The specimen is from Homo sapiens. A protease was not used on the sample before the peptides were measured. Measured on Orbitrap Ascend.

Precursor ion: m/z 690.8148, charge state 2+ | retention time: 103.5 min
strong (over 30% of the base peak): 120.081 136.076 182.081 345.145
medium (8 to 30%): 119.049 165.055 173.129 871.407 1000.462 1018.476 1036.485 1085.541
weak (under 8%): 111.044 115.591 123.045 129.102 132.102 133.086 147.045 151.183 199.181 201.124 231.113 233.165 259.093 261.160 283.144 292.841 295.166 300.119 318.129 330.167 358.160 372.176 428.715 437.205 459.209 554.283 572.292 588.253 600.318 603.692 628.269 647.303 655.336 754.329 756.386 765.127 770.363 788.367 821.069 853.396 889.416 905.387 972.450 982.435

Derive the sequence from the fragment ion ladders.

The precursor m/z of 690.8148 at charge 2+ translates to a neutral mass of 1379.615 Da.

b fragments, read from the N-terminus, starting with one proton (1.007):
b2 201.124: +200.117 = possibly L/I + S, or T + V (order not shown)
b3 330.167: +129.043 = E
b4 459.209: +129.042 = E
b5 572.292: +113.083 = L/I
b7 788.367: +216.075 = possibly C + L/I, or D + T, or E + S (order not shown)
b8 889.416: +101.049 = T
b9 1036.485: +147.069 = F
Subtract the last b ion from the whole peptide (MH+, less water): 326.13 = a gap consistent with Y + Y

What the steps support is (200.117 Da)EEL(216.075 Da)TF(326.13 Da); they leave the rest open. L is written for L/I.

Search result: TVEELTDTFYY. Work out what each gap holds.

200.117 = TV (calculated 200.116)
216.075 = TD (calculated 216.075)
326.13 = YY (calculated 326.127)
The whole peptide comes to 1379.613 Da, against 1379.615 measured.

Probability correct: 99%
Matched peaks: 182.081: y1 +Y; 345.145: y2 +Y; 201.124: b2 +TV; 330.167: b3 +E; 459.209: b4 +E; 572.292: b5 +L; 788.367: b7 +TD; 889.416: b8 +T; 1036.485: b9 +F; 554.283: b5-H2O; 655.336: b6-H2O; 770.363: b7-H2O; 871.407: b8-H2O; 1018.476: b9-H2O; 173.129: a2; 259.093: internal-EE; 300.119: internal-TDT-H2O; 318.129: internal-TDT; 358.160: internal-VEE; 372.176: internal-EEL; 120.081: Imm-F; 136.076: Imm-Y